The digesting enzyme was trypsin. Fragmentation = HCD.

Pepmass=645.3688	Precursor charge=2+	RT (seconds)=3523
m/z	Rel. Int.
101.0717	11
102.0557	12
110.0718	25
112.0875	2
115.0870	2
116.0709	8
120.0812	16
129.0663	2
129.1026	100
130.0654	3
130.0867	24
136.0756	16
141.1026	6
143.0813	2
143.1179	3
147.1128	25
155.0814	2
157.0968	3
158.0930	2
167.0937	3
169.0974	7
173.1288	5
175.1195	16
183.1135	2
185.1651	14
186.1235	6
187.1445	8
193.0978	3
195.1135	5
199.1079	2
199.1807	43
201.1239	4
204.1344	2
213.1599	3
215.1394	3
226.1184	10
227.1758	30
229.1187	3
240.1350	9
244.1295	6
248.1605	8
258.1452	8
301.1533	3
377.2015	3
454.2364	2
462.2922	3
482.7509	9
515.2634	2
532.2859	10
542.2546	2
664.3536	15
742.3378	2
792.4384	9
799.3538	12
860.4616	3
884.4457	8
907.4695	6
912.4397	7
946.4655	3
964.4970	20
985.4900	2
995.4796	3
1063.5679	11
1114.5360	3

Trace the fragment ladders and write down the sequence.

Precursor m/z 645.3688 at 2+ works out to 1288.723 Da neutral mass.

The y series goes from the C-terminus, and its starting value is water plus a proton (19.018):
y1 147.1128: +128.0950 = K
y2 248.1605: +101.0477 = T
y4 462.2922: +214.1317 = a gap consistent with L/I + T
y6 664.3536: +202.0614 = a gap consistent with A + M, or D + S
y7 792.4384: +128.0848 = K
y8 907.4695: +115.0311 = a gap consistent with D
y9 964.4970: +57.0275 = G
y10 1063.5679: +99.0709 = V
Mass difference, last y ion to MH+: 226.16 = a gap consistent with L/I + L/I

What the steps support is [226.16]VG[115.0311]K[202.0614][214.1317]TK; they leave the rest open.

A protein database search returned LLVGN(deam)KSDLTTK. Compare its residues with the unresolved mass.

LL accounts for the 226.16 gap (calc. 226.168).
N(deam) accounts for the 115.0311 gap (calc. 115.027).
SD accounts for the 202.0614 gap (calc. 202.059).
LT accounts for the 214.1317 gap (calc. 214.132).
Calculated mass 1288.724 Da; observed 1288.723 Da.

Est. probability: 99%
Peak annotations: {"129.1026": "y1-18", "199.1807": "a2", "227.1758": "b2", "147.1128": "y1", "130.0867": "y1-17", "964.4970": "y9", "664.3536": "y6", "1063.5679": "y10", "532.2859": "y10(2+)", "482.7509": "y9(2+)", "792.4384": "y7", "248.1605": "y2", "907.4695": "y8", "462.2922": "y4", "301.1533": "int(GN(deam)K)", "454.2364": "y8(2+)"}